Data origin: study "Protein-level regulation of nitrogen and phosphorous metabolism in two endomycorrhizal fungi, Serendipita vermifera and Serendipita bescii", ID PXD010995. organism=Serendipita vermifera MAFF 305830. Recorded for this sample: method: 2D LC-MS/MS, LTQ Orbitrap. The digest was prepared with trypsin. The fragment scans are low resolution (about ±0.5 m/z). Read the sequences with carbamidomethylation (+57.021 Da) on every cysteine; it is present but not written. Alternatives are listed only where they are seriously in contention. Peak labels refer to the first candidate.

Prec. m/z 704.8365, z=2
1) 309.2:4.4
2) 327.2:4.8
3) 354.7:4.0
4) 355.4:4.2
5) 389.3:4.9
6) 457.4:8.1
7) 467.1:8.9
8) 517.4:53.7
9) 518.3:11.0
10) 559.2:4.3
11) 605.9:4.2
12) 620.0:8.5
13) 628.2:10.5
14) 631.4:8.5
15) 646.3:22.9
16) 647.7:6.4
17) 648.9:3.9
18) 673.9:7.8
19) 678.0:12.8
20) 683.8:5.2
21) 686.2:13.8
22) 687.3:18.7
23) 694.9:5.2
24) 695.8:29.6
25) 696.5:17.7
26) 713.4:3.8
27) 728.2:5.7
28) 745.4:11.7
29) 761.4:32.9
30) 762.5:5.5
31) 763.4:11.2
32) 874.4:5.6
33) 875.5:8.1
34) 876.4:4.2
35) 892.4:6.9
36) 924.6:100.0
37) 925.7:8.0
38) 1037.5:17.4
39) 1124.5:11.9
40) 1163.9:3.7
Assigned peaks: 457.4 is a5, 517.4 is y5, 518.3 is y5 M+1, 620.0 is y11++, 628.2 is y6-H2O, 631.4 is b6-NH3, 646.3 is y6, 695.8 is p-H2O++, 745.4 is b7-H2O, 761.4 is y7, 762.5 is y7 M+1, 763.4 is b7, 874.4 is b8-H2O, 875.5 is b8-NH3, 876.4 is b8-NH3 M+1, 892.4 is b8, 924.6 is y8, 925.7 is y8 M+1, 1037.5 is y9, 1124.5 is y10
Match: IGNSLYDEPGSEK
Probability correct: 0.99
Elemental formula: C60H93N15O24
Calculated mass: 1407.6518 Da
Precursor error: +4.7 ppm
Organism: Serendipita vermifera
Precursor neutral mass: 1407.658 Da
Residues whose order the peaks leave open: I1-G2, P9-K13